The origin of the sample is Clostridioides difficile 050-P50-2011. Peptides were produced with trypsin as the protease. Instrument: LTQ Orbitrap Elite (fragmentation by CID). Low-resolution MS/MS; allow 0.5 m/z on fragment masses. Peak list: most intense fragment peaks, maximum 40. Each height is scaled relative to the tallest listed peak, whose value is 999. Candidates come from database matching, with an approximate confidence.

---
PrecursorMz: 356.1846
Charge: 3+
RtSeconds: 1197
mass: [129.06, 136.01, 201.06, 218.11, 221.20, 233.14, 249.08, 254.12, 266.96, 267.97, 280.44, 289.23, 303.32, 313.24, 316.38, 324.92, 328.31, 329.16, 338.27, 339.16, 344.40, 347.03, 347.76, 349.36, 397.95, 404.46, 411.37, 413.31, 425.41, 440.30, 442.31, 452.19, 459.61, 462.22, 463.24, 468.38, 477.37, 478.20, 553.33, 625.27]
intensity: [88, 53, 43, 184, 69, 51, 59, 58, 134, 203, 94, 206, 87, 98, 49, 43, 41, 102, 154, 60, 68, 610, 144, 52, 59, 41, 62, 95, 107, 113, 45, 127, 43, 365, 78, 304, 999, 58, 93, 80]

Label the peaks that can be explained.
218.11 = y2 +AK, 347.03 = y3 +E, 462.22 = y4 +D, 625.27 = y5 +Y, 413.31 = y7 2+ +AE, 477.37 = y8 2+ +K, 442.31 = b4, 303.32 = b5 2+ +Y, 425.41 = b7 2+ +DE, 129.06 = y1-H2O, 201.06 = y2-NH3, 329.16 = y3-H2O, 468.38 = y8-H2O 2+, 313.24 = b3 or y5 2+, 452.19 = b8-NH3 2+ or b8-H2O 2+, 136.01 = Imm-Y, 463.24 = y4 isotope

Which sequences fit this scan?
{"IKAEYDEAK": "99%"}